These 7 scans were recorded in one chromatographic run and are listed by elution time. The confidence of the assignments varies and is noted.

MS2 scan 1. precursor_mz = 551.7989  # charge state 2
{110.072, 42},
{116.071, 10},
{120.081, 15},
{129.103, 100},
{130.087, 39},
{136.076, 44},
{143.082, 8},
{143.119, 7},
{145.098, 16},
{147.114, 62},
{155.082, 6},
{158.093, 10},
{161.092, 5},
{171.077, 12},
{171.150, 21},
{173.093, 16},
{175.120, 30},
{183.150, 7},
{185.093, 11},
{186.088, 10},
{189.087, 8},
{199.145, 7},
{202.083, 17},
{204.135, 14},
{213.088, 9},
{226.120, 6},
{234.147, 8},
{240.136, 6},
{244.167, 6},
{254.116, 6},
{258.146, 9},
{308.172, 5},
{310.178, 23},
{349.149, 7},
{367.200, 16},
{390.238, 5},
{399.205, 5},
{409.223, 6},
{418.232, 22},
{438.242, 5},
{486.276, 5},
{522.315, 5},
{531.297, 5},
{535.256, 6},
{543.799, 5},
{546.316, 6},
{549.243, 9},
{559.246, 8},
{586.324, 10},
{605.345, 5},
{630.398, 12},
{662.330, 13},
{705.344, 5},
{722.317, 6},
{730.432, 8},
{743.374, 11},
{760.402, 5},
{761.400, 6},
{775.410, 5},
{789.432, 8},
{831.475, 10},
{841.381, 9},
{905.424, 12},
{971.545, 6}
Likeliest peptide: STT(-18.01)TGHLIYK
Estimated probability: 50%
Other contenders: ST(-18.01)TTGHLIYK (confidence 20%); S(-18.01)TTTGHLIYK (confidence 15%)
The peaks do not settle the modification site.
Peak labels (top candidate):
{110.072, 42} (imm H),
{116.071, 10} (unassigned),
{120.081, 15} (unassigned),
{129.103, 100} (y1-H2O),
{130.087, 39} (y1-NH3),
{136.076, 44} (imm Y),
{143.082, 8} (unassigned),
{143.119, 7} (unassigned),
{145.098, 16} (unassigned),
{147.114, 62} (y1),
{155.082, 6} (unassigned),
{158.093, 10} (unassigned),
{161.092, 5} (a2),
{171.077, 12} (b2-H2O),
{171.150, 21} (unassigned),
{173.093, 16} (unassigned),
{175.120, 30} (unassigned),
{183.150, 7} (unassigned),
{185.093, 11} (unassigned),
{186.088, 10} (unassigned),
{189.087, 8} (b2),
{199.145, 7} (unassigned),
{202.083, 17} (unassigned),
{204.135, 14} (unassigned),
{213.088, 9} (unassigned),
{226.120, 6} (unassigned),
{234.147, 8} (unassigned),
{240.136, 6} (unassigned),
{244.167, 6} (unassigned),
{254.116, 6} (b3-H2O),
{258.146, 9} (unassigned),
{308.172, 5} (internal GHL),
{310.178, 23} (y2),
{349.149, 7} (unassigned),
{367.200, 16} (unassigned),
{390.238, 5} (internal LIY),
{399.205, 5} (unassigned),
{409.223, 6} (internal TGHL),
{418.232, 22} (unassigned),
{438.242, 5} (unassigned),
{486.276, 5} (unassigned),
{522.315, 5} (unassigned),
{531.297, 5} (unassigned),
{535.256, 6} (unassigned),
{543.799, 5} (unassigned),
{546.316, 6} (unassigned),
{549.243, 9} (b6-H2O),
{559.246, 8} (unassigned),
{586.324, 10} (unassigned),
{605.345, 5} (unassigned),
{630.398, 12} (unassigned),
{662.330, 13} (b7-H2O),
{705.344, 5} (unassigned),
{722.317, 6} (unassigned),
{730.432, 8} (y6),
{743.374, 11} (unassigned),
{760.402, 5} (unassigned),
{761.400, 6} (unassigned),
{775.410, 5} (b8-H2O),
{789.432, 8} (unassigned),
{831.475, 10} (y7),
{841.381, 9} (unassigned),
{905.424, 12} (unassigned),
{971.545, 6} (unassigned)

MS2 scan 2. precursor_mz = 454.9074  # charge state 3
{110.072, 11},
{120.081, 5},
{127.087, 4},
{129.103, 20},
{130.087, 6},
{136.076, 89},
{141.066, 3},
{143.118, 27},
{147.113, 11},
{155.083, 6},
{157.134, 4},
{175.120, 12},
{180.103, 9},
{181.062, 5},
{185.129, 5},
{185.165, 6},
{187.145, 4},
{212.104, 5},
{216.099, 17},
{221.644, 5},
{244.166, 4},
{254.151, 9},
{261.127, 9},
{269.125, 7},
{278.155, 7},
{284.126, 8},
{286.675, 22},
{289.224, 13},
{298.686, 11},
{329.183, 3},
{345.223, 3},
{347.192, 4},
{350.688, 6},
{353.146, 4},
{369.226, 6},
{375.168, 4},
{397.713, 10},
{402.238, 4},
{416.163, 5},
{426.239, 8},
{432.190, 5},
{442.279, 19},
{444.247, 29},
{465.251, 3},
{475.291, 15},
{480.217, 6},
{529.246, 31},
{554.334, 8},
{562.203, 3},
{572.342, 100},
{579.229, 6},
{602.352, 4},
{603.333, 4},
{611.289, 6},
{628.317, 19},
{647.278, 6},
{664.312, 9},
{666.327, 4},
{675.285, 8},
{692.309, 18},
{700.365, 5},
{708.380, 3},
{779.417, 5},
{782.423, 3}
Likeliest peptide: IM(+15.99)GPNYVPGEK(+14.02)K
Estimated probability: 85%
Other contenders: none of these (confidence 15%)
Bond coverage: 7 of 11
Peak labels:
{110.072, 11} (unassigned),
{120.081, 5} (unassigned),
{127.087, 4} (internal GP-CO),
{129.103, 20} (y1-H2O),
{130.087, 6} (y1-NH3),
{136.076, 89} (imm Y),
{141.066, 3} (unassigned),
{143.118, 27} (unassigned),
{147.113, 11} (y1),
{155.083, 6} (internal GP),
{157.134, 4} (unassigned),
{175.120, 12} (unassigned),
{180.103, 9} (unassigned),
{181.062, 5} (unassigned),
{185.129, 5} (unassigned),
{185.165, 6} (unassigned),
{187.145, 4} (unassigned),
{212.104, 5} (internal PN),
{216.099, 17} (unassigned),
{221.644, 5} (unassigned),
{244.166, 4} (unassigned),
{254.151, 9} (b3-CH4SO),
{261.127, 9} (b2),
{269.125, 7} (internal GPN),
{278.155, 7} (unassigned),
{284.126, 8} (internal PGE),
{286.675, 22} (y5++),
{289.224, 13} (y2),
{298.686, 11} (unassigned),
{329.183, 3} (internal GEK(+14.02)),
{345.223, 3} (unassigned),
{347.192, 4} (unassigned),
{350.688, 6} (unassigned),
{353.146, 4} (unassigned),
{369.226, 6} (unassigned),
{375.168, 4} (internal PNY),
{397.713, 10} (unassigned),
{402.238, 4} (unassigned),
{416.163, 5} (internal M(+15.99)GPN),
{426.239, 8} (internal PGEK(+14.02)),
{432.190, 5} (internal GPNY),
{442.279, 19} (unassigned),
{444.247, 29} (unassigned),
{465.251, 3} (unassigned),
{475.291, 15} (y4),
{480.217, 6} (unassigned),
{529.246, 31} (b5),
{554.334, 8} (y5-H2O),
{562.203, 3} (unassigned),
{572.342, 100} (y5),
{579.229, 6} (unassigned),
{602.352, 4} (unassigned),
{603.333, 4} (unassigned),
{611.289, 6} (unassigned),
{628.317, 19} (unassigned),
{647.278, 6} (unassigned),
{664.312, 9} (a6),
{666.327, 4} (unassigned),
{675.285, 8} (b6-NH3),
{692.309, 18} (b6),
{700.365, 5} (unassigned),
{708.380, 3} (unassigned),
{779.417, 5} (unassigned),
{782.423, 3} (unassigned)

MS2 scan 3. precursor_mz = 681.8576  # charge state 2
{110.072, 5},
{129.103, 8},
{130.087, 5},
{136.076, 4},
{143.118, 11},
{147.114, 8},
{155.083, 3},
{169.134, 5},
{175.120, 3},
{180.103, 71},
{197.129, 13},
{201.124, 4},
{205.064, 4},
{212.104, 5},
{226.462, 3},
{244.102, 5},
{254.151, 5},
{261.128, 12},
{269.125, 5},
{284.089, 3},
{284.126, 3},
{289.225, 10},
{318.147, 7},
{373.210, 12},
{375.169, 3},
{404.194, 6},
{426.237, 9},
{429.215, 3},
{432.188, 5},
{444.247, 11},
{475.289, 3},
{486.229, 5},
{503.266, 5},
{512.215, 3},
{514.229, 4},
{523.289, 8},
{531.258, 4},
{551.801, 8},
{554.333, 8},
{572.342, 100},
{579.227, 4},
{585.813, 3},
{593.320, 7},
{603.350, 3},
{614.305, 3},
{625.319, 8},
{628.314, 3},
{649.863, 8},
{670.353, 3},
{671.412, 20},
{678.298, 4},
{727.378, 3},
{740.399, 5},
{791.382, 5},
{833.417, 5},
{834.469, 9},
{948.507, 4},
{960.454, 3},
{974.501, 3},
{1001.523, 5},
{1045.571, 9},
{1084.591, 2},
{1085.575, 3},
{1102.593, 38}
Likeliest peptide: IM(+15.99)GPNYVPGEK(+14.02)K
Estimated probability: 85%
Other contenders: none of these (confidence 15%)
Bond coverage: 9 of 11
Peak labels:
{110.072, 5} (unassigned),
{129.103, 8} (y1-H2O),
{130.087, 5} (y1-NH3),
{136.076, 4} (imm Y),
{143.118, 11} (unassigned),
{147.114, 8} (y1),
{155.083, 3} (internal GP),
{169.134, 5} (unassigned),
{175.120, 3} (unassigned),
{180.103, 71} (unassigned),
{197.129, 13} (b2-CH4SO),
{201.124, 4} (unassigned),
{205.064, 4} (internal M(+15.99)G),
{212.104, 5} (internal PN),
{226.462, 3} (unassigned),
{244.102, 5} (unassigned),
{254.151, 5} (b3-CH4SO),
{261.128, 12} (b2),
{269.125, 5} (internal GPN),
{284.089, 3} (unassigned),
{284.126, 3} (internal PGE),
{289.225, 10} (y2),
{318.147, 7} (b3),
{373.210, 12} (unassigned),
{375.169, 3} (internal PNY),
{404.194, 6} (unassigned),
{426.237, 9} (internal PGEK(+14.02)),
{429.215, 3} (unassigned),
{432.188, 5} (internal GPNY),
{444.247, 11} (unassigned),
{475.289, 3} (y4),
{486.229, 5} (unassigned),
{503.266, 5} (unassigned),
{512.215, 3} (b5-NH3),
{514.229, 4} (unassigned),
{523.289, 8} (y9++),
{531.258, 4} (unassigned),
{551.801, 8} (y10++),
{554.333, 8} (y5-H2O),
{572.342, 100} (y5),
{579.227, 4} (unassigned),
{585.813, 3} (unassigned),
{593.320, 7} (y11-CH4SO++),
{603.350, 3} (unassigned),
{614.305, 3} (unassigned),
{625.319, 8} (y11++),
{628.314, 3} (b6-CH4SO),
{649.863, 8} (prec-CH4SO++),
{670.353, 3} (unassigned),
{671.412, 20} (y6),
{678.298, 4} (unassigned),
{727.378, 3} (b7-CH4SO),
{740.399, 5} (unassigned),
{791.382, 5} (b7),
{833.417, 5} (unassigned),
{834.469, 9} (y7),
{948.507, 4} (unassigned),
{960.454, 3} (unassigned),
{974.501, 3} (unassigned),
{1001.523, 5} (unassigned),
{1045.571, 9} (y9),
{1084.591, 2} (y10-H2O),
{1085.575, 3} (y10-NH3),
{1102.593, 38} (y10)

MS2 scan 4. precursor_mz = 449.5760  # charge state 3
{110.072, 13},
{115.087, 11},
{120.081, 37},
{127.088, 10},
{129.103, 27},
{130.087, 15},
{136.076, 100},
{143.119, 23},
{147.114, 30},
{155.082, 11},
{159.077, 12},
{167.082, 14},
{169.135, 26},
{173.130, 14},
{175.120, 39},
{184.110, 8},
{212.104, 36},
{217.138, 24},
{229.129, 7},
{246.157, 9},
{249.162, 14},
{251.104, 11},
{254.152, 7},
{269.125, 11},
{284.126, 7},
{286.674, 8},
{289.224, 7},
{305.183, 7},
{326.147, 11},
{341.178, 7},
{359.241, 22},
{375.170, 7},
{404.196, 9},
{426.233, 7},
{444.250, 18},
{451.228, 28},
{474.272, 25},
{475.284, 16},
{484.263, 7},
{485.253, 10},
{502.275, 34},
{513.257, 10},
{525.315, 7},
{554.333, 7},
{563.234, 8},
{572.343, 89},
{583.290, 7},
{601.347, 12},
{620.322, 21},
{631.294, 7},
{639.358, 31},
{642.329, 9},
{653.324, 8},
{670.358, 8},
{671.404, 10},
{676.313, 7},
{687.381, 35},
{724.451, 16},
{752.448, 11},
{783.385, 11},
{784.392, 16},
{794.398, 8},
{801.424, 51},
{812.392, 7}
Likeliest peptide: IMGPNYVPGEK(+14.02)K
Estimated probability: 80%
Other contenders: IMGPNYVPGE(+14.02)KK (confidence 10%)
The peaks do not settle the modification site.
Peak labels (top candidate):
{110.072, 13} (unassigned),
{115.087, 11} (unassigned),
{120.081, 37} (unassigned),
{127.088, 10} (unassigned),
{129.103, 27} (y1-H2O),
{130.087, 15} (y1-NH3),
{136.076, 100} (imm Y),
{143.119, 23} (unassigned),
{147.114, 30} (y1),
{155.082, 11} (unassigned),
{159.077, 12} (unassigned),
{167.082, 14} (unassigned),
{169.135, 26} (unassigned),
{173.130, 14} (unassigned),
{175.120, 39} (unassigned),
{184.110, 8} (unassigned),
{212.104, 36} (unassigned),
{217.138, 24} (a2),
{229.129, 7} (unassigned),
{246.157, 9} (unassigned),
{249.162, 14} (unassigned),
{251.104, 11} (unassigned),
{254.152, 7} (internal VPG),
{269.125, 11} (internal GPN),
{284.126, 7} (internal PGE),
{286.674, 8} (y5++),
{289.224, 7} (y2),
{305.183, 7} (unassigned),
{326.147, 11} (unassigned),
{341.178, 7} (unassigned),
{359.241, 22} (unassigned),
{375.170, 7} (internal PNY),
{404.196, 9} (unassigned),
{426.233, 7} (internal PGEK(+14.02)),
{444.250, 18} (unassigned),
{451.228, 28} (unassigned),
{474.272, 25} (unassigned),
{475.284, 16} (y4),
{484.263, 7} (unassigned),
{485.253, 10} (a5),
{502.275, 34} (unassigned),
{513.257, 10} (b5),
{525.315, 7} (unassigned),
{554.333, 7} (y5-H2O),
{563.234, 8} (unassigned),
{572.343, 89} (y5),
{583.290, 7} (unassigned),
{601.347, 12} (unassigned),
{620.322, 21} (unassigned),
{631.294, 7} (unassigned),
{639.358, 31} (unassigned),
{642.329, 9} (unassigned),
{653.324, 8} (unassigned),
{670.358, 8} (unassigned),
{671.404, 10} (y6),
{676.313, 7} (b6),
{687.381, 35} (unassigned),
{724.451, 16} (unassigned),
{752.448, 11} (unassigned),
{783.385, 11} (unassigned),
{784.392, 16} (unassigned),
{794.398, 8} (unassigned),
{801.424, 51} (unassigned),
{812.392, 7} (unassigned)

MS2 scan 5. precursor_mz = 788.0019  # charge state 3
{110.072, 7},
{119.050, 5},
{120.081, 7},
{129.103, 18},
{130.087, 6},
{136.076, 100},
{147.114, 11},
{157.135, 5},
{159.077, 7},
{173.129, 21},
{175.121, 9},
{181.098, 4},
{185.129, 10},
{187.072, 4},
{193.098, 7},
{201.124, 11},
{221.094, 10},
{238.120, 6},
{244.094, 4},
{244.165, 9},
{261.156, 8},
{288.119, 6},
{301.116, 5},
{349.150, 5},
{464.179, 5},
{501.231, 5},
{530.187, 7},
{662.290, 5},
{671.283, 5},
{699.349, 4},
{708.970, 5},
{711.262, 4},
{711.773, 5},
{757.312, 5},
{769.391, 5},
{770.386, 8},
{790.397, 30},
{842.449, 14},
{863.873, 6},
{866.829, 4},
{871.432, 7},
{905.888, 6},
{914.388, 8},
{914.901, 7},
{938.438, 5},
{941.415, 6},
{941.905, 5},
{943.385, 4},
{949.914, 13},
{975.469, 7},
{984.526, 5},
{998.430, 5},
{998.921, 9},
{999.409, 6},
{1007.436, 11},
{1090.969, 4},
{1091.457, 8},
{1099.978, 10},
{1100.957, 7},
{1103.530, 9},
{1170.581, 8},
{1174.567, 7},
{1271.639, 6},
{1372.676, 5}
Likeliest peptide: YGQDATNVGDEGGFAPNIQENK, carrying a calcium ion in place of two protons (+37.947 Da) at an undetermined site
Estimated probability: 90%
Peak labels:
{110.072, 7} (unassigned),
{119.050, 5} (unassigned),
{120.081, 7} (imm F),
{129.103, 18} (y1-H2O),
{130.087, 6} (y1-NH3),
{136.076, 100} (imm Y),
{147.114, 11} (y1),
{157.135, 5} (unassigned),
{159.077, 7} (internal DA-CO),
{173.129, 21} (unassigned),
{175.121, 9} (unassigned),
{181.098, 4} (unassigned),
{185.129, 10} (unassigned),
{187.072, 4} (internal DA),
{193.098, 7} (a2),
{201.124, 11} (unassigned),
{221.094, 10} (b2),
{238.120, 6} (unassigned),
{244.094, 4} (internal QD),
{244.165, 9} (unassigned),
{261.156, 8} (y2),
{288.119, 6} (internal DAT),
{301.116, 5} (internal GQD),
{349.150, 5} (b3),
{464.179, 5} (b4),
{501.231, 5} (y4-NH3),
{530.187, 7} (unassigned),
{662.290, 5} (y12-H2O++),
{671.283, 5} (y12++),
{699.349, 4} (unassigned),
{708.970, 5} (unassigned),
{711.262, 4} (unassigned),
{711.773, 5} (unassigned),
{757.312, 5} (y14++),
{769.391, 5} (unassigned),
{770.386, 8} (unassigned),
{790.397, 30} (unassigned),
{842.449, 14} (y7),
{863.873, 6} (y16++),
{866.829, 4} (unassigned),
{871.432, 7} (unassigned),
{905.888, 6} (y17-NH3++),
{914.388, 8} (y17++),
{914.901, 7} (unassigned),
{938.438, 5} (unassigned),
{941.415, 6} (y18-NH3++),
{941.905, 5} (unassigned),
{943.385, 4} (unassigned),
{949.914, 13} (y18++),
{975.469, 7} (unassigned),
{984.526, 5} (unassigned),
{998.430, 5} (y19-H2O++),
{998.921, 9} (y19-NH3++),
{999.409, 6} (unassigned),
{1007.436, 11} (y19++),
{1090.969, 4} (y21-H2O++),
{1091.457, 8} (y21-NH3++),
{1099.978, 10} (y21++),
{1100.957, 7} (unassigned),
{1103.530, 9} (unassigned),
{1170.581, 8} (unassigned),
{1174.567, 7} (y11),
{1271.639, 6} (unassigned),
{1372.676, 5} (unassigned)

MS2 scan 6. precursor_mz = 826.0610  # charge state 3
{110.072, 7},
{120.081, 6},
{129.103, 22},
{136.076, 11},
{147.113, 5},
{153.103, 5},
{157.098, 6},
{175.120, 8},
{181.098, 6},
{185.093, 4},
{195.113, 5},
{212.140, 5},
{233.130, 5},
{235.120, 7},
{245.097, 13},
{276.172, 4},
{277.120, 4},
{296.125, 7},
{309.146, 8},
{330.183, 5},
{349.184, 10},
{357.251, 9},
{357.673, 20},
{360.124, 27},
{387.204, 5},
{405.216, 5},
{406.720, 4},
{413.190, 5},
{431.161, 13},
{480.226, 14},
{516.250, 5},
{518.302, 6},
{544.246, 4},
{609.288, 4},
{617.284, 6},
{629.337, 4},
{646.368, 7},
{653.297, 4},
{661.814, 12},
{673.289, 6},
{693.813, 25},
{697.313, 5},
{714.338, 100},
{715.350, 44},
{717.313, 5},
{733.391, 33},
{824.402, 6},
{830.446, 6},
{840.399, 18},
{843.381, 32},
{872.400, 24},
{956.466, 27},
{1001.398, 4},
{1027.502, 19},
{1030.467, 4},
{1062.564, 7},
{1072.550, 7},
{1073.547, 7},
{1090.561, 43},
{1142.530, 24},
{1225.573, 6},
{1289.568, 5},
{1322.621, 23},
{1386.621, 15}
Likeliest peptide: KFELQSPPYPM(+15.99)DALEPHMSSR
Estimated probability: 95%
Bond coverage: 16 of 20
Specificity: one end was not made by the enzyme
Peak labels:
{110.072, 7} (imm H),
{120.081, 6} (imm F),
{129.103, 22} (unassigned),
{136.076, 11} (imm Y),
{147.113, 5} (unassigned),
{153.103, 5} (unassigned),
{157.098, 6} (internal SP-CO),
{175.120, 8} (y1),
{181.098, 6} (unassigned),
{185.093, 4} (internal SP),
{195.113, 5} (internal PP),
{212.140, 5} (unassigned),
{233.130, 5} (unassigned),
{235.120, 7} (internal PH),
{245.097, 13} (internal PM(+15.99)),
{276.172, 4} (b2),
{277.120, 4} (internal FE),
{296.125, 7} (unassigned),
{309.146, 8} (y5++),
{330.183, 5} (unassigned),
{349.184, 10} (y3),
{357.251, 9} (unassigned),
{357.673, 20} (y6++),
{360.124, 27} (internal PM(+15.99)D),
{387.204, 5} (b3-H2O),
{405.216, 5} (b3),
{406.720, 4} (b7-H2O++),
{413.190, 5} (y7-H2O++),
{431.161, 13} (internal PM(+15.99)DA),
{480.226, 14} (y4),
{516.250, 5} (unassigned),
{518.302, 6} (b4),
{544.246, 4} (internal PM(+15.99)DAL),
{609.288, 4} (unassigned),
{617.284, 6} (y5),
{629.337, 4} (b5-NH3),
{646.368, 7} (unassigned),
{653.297, 4} (unassigned),
{661.814, 12} (y12-CH4SO++),
{673.289, 6} (internal PM(+15.99)DALE),
{693.813, 25} (y12++),
{697.313, 5} (y6-NH3),
{714.338, 100} (y6),
{715.350, 44} (unassigned),
{717.313, 5} (unassigned),
{733.391, 33} (b6),
{824.402, 6} (unassigned),
{830.446, 6} (b7),
{840.399, 18} (y15-CH4SO++),
{843.381, 32} (y7),
{872.400, 24} (y15++),
{956.466, 27} (y8),
{1001.398, 4} (unassigned),
{1027.502, 19} (y9),
{1030.467, 4} (unassigned),
{1062.564, 7} (a9),
{1072.550, 7} (b9-H2O),
{1073.547, 7} (b9-H2O M+1),
{1090.561, 43} (b9),
{1142.530, 24} (y10),
{1225.573, 6} (y11-CH4SO),
{1289.568, 5} (y11),
{1322.621, 23} (y12-CH4SO),
{1386.621, 15} (y12)

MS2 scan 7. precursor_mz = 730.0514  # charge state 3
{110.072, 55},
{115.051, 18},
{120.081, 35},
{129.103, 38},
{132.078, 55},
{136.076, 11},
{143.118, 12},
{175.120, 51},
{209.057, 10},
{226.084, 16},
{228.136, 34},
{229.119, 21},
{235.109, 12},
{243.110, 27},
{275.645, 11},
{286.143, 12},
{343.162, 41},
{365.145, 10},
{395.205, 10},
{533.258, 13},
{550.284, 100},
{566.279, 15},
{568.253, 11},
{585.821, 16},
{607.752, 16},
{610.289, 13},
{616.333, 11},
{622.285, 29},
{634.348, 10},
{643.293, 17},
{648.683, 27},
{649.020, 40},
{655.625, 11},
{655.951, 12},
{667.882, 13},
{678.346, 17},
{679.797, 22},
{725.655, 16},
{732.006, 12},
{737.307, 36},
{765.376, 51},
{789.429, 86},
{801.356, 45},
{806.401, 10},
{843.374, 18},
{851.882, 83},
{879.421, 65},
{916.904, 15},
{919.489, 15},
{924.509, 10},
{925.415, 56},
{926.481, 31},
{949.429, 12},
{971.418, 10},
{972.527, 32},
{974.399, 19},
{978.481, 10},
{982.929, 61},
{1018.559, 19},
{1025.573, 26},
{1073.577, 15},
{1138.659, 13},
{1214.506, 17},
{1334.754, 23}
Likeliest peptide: NQPPAETNPVIVHPLEFAGR selected as M+2
Estimated probability: 90%
Bond coverage: 9 of 19
Peak labels:
{110.072, 55} (imm H),
{115.051, 18} (unassigned),
{120.081, 35} (imm F),
{129.103, 38} (unassigned),
{132.078, 55} (unassigned),
{136.076, 11} (unassigned),
{143.118, 12} (unassigned),
{175.120, 51} (y1),
{209.057, 10} (unassigned),
{226.084, 16} (b2-NH3),
{228.136, 34} (unassigned),
{229.119, 21} (unassigned),
{235.109, 12} (unassigned),
{243.110, 27} (b2),
{275.645, 11} (unassigned),
{286.143, 12} (unassigned),
{343.162, 41} (unassigned),
{365.145, 10} (unassigned),
{395.205, 10} (unassigned),
{533.258, 13} (unassigned),
{550.284, 100} (unassigned),
{566.279, 15} (unassigned),
{568.253, 11} (unassigned),
{585.821, 16} (unassigned),
{607.752, 16} (unassigned),
{610.289, 13} (internal PPAETN),
{616.333, 11} (y17+++),
{622.285, 29} (unassigned),
{634.348, 10} (unassigned),
{643.293, 17} (unassigned),
{648.683, 27} (y18+++),
{649.020, 40} (y18+++ M+1),
{655.625, 11} (unassigned),
{655.951, 12} (unassigned),
{667.882, 13} (y12++),
{678.346, 17} (unassigned),
{679.797, 22} (unassigned),
{725.655, 16} (unassigned),
{732.006, 12} (unassigned),
{737.307, 36} (unassigned),
{765.376, 51} (unassigned),
{789.429, 86} (y7),
{801.356, 45} (unassigned),
{806.401, 10} (unassigned),
{843.374, 18} (unassigned),
{851.882, 83} (unassigned),
{879.421, 65} (unassigned),
{916.904, 15} (unassigned),
{919.489, 15} (unassigned),
{924.509, 10} (unassigned),
{925.415, 56} (unassigned),
{926.481, 31} (y8),
{949.429, 12} (b9),
{971.418, 10} (unassigned),
{972.527, 32} (y18++),
{974.399, 19} (unassigned),
{978.481, 10} (unassigned),
{982.929, 61} (unassigned),
{1018.559, 19} (unassigned),
{1025.573, 26} (y9),
{1073.577, 15} (unassigned),
{1138.659, 13} (y10),
{1214.506, 17} (unassigned),
{1334.754, 23} (y12)

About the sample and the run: Digest: trypsin. Dissociation method: HCD.